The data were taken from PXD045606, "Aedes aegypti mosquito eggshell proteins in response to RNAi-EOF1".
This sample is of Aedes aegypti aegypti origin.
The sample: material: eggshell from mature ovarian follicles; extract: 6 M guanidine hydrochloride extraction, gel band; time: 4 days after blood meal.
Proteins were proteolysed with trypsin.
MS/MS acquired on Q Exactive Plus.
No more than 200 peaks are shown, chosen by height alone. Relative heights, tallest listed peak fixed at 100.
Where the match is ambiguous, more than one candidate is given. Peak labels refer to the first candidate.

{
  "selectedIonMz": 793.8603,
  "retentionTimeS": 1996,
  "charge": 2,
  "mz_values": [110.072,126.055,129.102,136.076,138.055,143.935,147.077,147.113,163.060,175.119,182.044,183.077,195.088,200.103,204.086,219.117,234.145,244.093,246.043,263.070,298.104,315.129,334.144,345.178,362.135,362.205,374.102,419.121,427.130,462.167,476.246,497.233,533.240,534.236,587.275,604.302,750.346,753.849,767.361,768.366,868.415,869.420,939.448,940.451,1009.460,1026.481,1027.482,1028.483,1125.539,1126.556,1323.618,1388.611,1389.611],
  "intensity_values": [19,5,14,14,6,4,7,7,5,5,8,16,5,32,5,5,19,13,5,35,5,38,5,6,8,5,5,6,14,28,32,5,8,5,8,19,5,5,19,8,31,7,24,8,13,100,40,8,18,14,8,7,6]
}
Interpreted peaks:
y1+ +K	147.113
y2+ +S	234.145
y3+ +Q	362.205
y4+ +N	476.246
y5+ +Q	604.302
y6+ +Y	767.361
y7+ +T	868.415
y8+ +A	939.448
y9+ +S	1026.481
y10+ +V	1125.539
b2+ +AQ	200.103
b3+ +D	315.129
b4+ +M(ox)	462.167
y1-H2O+	129.102
y3-NH3+	345.178
y5-NH3+	587.275
y6-NH3+	750.346
y9-NH3+	1009.460
y12-CH4SO+	1323.618
b2-NH3+	183.077
b3-NH3+	298.104
b5-CH4SO+	497.233
int QD	244.093
int DM(ox)	263.070
int M(ox)VS	334.144
int DM(ox)V	362.135
immonium Y	136.076
y6+ isotope	768.366
y7+ isotope	869.420
y8+ isotope	940.451
y9+ isotope	1027.482
y9+ 2nd isotope	1028.483
Candidates, best first:
1. AQDM(ox)VSATYQNQSK [99%]
Modified residues: oxidation on M4
Elemental formula: C64H103N19O26S
Theoretical neutral mass: 1585.7042 Da
Precursor mass error: +1.1 ppm
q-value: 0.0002
Source protein: Alpha-1,4 glucan phosphorylase (AaeL_AAEL000703, A0A1S4EWM7)
Taxon: Aedes aegypti
Residues whose order the peaks leave open: A1-Q2